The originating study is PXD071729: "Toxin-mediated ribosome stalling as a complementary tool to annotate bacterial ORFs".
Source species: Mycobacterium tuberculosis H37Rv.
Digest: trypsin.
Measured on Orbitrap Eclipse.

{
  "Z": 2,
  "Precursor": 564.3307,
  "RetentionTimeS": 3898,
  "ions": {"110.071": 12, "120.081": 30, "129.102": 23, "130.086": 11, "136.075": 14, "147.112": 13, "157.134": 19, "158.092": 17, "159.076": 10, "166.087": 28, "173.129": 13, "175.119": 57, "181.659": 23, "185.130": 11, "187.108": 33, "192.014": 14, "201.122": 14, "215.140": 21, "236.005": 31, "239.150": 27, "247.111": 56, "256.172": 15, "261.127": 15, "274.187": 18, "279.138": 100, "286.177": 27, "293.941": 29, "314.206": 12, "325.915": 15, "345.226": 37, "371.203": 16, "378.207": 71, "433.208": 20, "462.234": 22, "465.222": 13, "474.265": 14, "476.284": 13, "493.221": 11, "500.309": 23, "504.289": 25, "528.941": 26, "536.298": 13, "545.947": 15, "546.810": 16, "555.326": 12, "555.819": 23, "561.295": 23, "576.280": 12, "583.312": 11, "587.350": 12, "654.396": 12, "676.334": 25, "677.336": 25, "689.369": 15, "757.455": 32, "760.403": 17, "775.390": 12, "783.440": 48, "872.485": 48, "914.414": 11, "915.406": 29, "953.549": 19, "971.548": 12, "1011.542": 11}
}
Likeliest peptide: VRDGLLEIGR (confidence 99%)
Theoretical neutral mass: 1126.6459 Da
Intensity explained: 28%
Cleavages seen: 6 of 9
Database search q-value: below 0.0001
Protein match: DNA polymerase III subunit alpha (dnaE1, P9WNT7)
Location: 206-215
Protein's organism: Mycobacterium tuberculosis
Precursor neutral mass: 1126.647 Da
Order not fixed by the main ion series: V1-R2, G4-L5, I8-G9
Peak identities: 158.092: y1-NH3, 175.119: y1, 239.150: b2-NH3, 256.172: b2, 345.226: y3, 371.203: b3, 474.265: y4, 555.326: parent-H2O^2, 555.819: parent-NH3^2, 587.350: y5, 654.396: b6, 757.455: y7, 783.440: b7, 872.485: y8, 953.549: b9, 1011.542: y9-NH3